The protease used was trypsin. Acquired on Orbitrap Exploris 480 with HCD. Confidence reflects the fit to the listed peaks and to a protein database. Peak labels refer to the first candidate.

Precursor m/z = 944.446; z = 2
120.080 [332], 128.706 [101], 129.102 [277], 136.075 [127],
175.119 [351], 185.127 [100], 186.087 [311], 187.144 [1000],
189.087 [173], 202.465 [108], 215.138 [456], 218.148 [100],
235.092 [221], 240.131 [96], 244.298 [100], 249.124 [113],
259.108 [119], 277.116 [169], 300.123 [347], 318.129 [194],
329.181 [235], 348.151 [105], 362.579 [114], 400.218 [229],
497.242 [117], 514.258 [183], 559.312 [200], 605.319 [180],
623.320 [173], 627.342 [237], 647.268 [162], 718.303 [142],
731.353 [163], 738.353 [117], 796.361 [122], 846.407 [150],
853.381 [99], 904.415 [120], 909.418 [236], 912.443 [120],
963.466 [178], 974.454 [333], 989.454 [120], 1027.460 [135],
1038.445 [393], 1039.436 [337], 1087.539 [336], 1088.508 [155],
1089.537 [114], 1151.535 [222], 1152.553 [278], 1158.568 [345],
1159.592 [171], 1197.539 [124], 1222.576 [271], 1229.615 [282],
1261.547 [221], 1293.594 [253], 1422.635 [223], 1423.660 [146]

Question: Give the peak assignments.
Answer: {"y2 +TD": 235.09, "y5 +KEI": 605.32, "y7 +TM[+15.9949]": 853.38, "y11": 1261.55, "b2 +TI": 215.14, "b3 +N": 329.18, "b4 +A": 400.22, "b5 +N": 514.26, "b6 +I": 627.34, "y11-CH4SO": 1197.54, "b5-NH3": 497.24, "a2": 187.14, "prec-CH4SO++": 912.44, "imm F": 120.08}

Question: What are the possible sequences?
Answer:
1. TINANIGM[+15.9949]FGTM[+15.9949]KEITD (0.99)